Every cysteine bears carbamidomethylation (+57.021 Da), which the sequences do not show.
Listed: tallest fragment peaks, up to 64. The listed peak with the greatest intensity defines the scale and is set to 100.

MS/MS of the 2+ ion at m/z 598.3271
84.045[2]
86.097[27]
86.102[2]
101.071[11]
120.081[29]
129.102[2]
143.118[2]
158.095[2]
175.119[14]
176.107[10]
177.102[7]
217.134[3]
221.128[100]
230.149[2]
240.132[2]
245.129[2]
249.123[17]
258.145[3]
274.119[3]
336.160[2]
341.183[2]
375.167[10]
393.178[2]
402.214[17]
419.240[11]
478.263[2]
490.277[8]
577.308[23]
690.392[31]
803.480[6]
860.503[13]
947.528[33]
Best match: TFSGILSAPFR (secure)
Modifications: none | Molecular formula: C56H86N14O15 | Monoisotopic mass: 1194.6397 Da | Error: -0.1 ppm | Bonds covered: 8 of 10 | Observed mass: 1194.640 Da
Peak assignments: 221.13 -> a(2), 947.53 -> y(9), 690.39 -> y(6), 120.08 -> immonium F, 86.10 -> immonium L/I, 577.31 -> y(5), 402.21 -> y(3)-NH3, 249.12 -> b(2), 175.12 -> y(1), 860.50 -> y(8), 419.24 -> y(3), 375.17 -> b(4)-H2O, 490.28 -> y(4), 803.48 -> y(7), 258.15 -> int SGI, 217.13 -> int PF-CO, 158.10 -> y(1)-NH3, 245.13 -> int PF, 393.18 -> b(4), 240.13 -> int SGI-H2O, 336.16 -> b(3)

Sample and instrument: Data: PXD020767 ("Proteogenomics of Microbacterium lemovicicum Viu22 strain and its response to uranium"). The sample was taken from Microbacterium sp. LEw-1055. Recorded for this sample: strain: Viu22. enzyme=trypsin. Spectra were acquired on Q Exactive HF.